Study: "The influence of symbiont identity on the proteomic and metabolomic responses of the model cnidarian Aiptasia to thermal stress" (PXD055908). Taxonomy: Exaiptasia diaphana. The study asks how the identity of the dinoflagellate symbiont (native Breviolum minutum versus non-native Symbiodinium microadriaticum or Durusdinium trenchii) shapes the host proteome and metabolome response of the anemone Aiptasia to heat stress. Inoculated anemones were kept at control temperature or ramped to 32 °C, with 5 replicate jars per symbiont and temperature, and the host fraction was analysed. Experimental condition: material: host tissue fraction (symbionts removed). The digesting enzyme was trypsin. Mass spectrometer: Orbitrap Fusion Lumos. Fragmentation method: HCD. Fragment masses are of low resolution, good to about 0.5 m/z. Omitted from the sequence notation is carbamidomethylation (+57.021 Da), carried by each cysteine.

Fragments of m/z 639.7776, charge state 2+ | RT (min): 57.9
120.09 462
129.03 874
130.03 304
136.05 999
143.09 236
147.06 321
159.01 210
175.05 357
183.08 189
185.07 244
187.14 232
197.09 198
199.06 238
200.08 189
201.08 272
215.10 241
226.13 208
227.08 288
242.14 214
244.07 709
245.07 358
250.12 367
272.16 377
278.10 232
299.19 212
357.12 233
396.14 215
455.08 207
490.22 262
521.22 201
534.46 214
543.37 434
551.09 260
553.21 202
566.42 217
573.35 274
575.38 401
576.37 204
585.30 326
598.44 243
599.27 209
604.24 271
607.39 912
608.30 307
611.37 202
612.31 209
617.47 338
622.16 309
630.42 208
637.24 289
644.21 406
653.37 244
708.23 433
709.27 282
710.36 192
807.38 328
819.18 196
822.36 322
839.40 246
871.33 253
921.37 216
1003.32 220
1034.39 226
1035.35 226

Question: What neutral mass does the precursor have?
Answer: First m/z − 1.00728, then × 2: 1277.541 Da.

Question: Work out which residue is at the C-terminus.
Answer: Arginine, written R.

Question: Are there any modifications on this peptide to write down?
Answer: Yes, oxidation on M6.

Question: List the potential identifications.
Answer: EDYYAM[+15.9949]FAPR, very strong

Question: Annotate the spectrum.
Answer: 120.09 imm. F; 136.05 imm. Y; 175.05 y1; 227.08 b2-H2O; 272.16 y2; 490.22 y4; 553.21 b4-H2O; 575.38 y9²⁺; 637.24 y5; 708.23 y6; 871.33 y7; 1034.39 y8

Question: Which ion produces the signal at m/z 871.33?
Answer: What appears at m/z 871.33 is y7, namely the last 7 residues (YAMFAPR), charge 1+.

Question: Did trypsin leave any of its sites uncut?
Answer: No.